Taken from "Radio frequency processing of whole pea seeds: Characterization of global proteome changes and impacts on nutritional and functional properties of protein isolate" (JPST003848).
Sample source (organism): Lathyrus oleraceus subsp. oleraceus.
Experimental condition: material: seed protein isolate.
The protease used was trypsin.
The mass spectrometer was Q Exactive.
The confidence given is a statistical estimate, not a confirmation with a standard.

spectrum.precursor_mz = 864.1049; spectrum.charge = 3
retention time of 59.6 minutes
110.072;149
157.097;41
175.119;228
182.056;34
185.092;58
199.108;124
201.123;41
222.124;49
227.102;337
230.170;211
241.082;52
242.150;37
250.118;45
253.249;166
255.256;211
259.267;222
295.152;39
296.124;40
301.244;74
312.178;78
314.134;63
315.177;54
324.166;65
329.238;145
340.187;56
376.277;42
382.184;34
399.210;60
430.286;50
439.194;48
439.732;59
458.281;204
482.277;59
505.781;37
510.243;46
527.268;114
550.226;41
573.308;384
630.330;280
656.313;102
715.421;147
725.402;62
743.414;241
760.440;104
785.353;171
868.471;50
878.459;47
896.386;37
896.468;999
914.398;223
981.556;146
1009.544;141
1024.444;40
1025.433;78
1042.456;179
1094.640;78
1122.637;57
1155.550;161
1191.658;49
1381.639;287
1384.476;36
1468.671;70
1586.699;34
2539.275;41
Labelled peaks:
| m/z | ion |
|---|---|
| 175.119 | y1 +R |
| 312.178 | y2 +H |
| 399.210 | y3 +S |
| 527.268 | y4 +Q |
| 656.313 | y5 +E |
| 785.353 | y6 +E |
| 914.398 | y7 +E |
| 1042.456 | y8 +Q |
| 1381.639 | y11 +PEL |
| 1468.671 | y12 +S |
| 329.238 | b1 +(tmt)-V |
| 458.281 | b2 +E |
| 573.308 | b3 +D |
| 630.330 | b4 +G |
| 743.414 | b5 +L |
| 896.468 | b6 +H(ox) |
| 1009.544 | b7 +I |
| 1122.637 | b8 +I |
| 295.152 | y2-17 |
| 382.184 | y3-17 |
| 510.243 | y4-17 |
| 896.386 | y7-18 |
| 1024.444 | y8-18 |
| 1025.433 | y8-17 |
| 725.402 | b5-18 |
| 878.459 | b6-18 |
| 439.732 | b6-18^2 |
| 1191.658 | b9-18 |
| 301.244 | a1 |
| 430.286 | a2 |
| 715.421 | a5 |
| 868.471 | a6 |
| 981.556 | a7 |
| 1094.640 | a8 |
| 157.097 | int(SP-28) |
| 185.092 | int(SP) |
| 199.108 | int(PE-28) |
| 201.123 | int(IS) |
| 227.102 | int(PE) |
| 242.150 | int(LQ) |
| 296.124 | int(SPE-18) |
| 314.134 | int(SPE) |
| 324.166 | int(GLH(ox)) |
| 340.187 | int(PEL) |
| 439.194 | int(DGLH(ox)) |
| 110.072 | Imm-H |
| 230.170 | tag ion |
Best hit: (tmt)-VEDGLH(ox)IISPELQEEEQSHR 90%
Modifications: a TMT 6/10/11-plex tag on the N-terminus and oxidation on H6
Share of listed intensity explained: 82%
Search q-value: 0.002
From protein: Cupin type-1 domain-containing protein (KIW84_061704, A0A9D4W4Y0)
Protein's organism: Pisum sativum
Neutral mass: 2589.293 Da
Order not shown by the fragments: P10-L12